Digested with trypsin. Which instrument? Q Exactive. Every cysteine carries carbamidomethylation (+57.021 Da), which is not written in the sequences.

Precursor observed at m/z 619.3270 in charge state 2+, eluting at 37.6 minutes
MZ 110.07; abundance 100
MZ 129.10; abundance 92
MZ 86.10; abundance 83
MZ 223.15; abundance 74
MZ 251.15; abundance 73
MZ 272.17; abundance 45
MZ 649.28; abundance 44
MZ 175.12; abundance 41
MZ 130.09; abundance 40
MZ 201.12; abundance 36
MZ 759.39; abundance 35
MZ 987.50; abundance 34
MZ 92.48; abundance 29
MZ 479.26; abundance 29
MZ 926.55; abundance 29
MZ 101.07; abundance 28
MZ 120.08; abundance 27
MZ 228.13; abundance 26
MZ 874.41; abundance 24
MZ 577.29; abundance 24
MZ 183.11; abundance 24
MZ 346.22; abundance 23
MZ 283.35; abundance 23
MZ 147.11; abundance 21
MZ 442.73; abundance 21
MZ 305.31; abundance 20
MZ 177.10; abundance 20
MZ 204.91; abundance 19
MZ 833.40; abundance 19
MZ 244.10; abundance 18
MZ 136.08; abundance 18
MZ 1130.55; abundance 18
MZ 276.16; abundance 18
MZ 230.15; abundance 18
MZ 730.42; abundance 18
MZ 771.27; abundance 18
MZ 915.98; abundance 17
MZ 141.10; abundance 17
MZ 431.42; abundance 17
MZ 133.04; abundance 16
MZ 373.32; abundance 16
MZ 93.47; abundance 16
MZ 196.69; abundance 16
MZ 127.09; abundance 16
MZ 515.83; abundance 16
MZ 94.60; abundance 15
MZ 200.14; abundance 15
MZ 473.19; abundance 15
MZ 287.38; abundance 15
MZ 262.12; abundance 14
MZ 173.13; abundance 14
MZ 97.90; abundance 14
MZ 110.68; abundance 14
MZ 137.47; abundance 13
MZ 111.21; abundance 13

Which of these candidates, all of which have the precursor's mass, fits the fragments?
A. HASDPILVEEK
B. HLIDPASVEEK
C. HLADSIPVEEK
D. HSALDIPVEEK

B (HLIDPASVEEK).

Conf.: firm
Matched peaks: 110.07: imm. H, 129.10: y1-H2O, 86.10: imm. L/I, 223.15: a2, 251.15: b2, 130.09: y1-NH3, 759.39: y7, 987.50: y9, 479.26: b4, 874.41: y8, 346.22: b3-H2O, 147.11: y1, 276.16: y2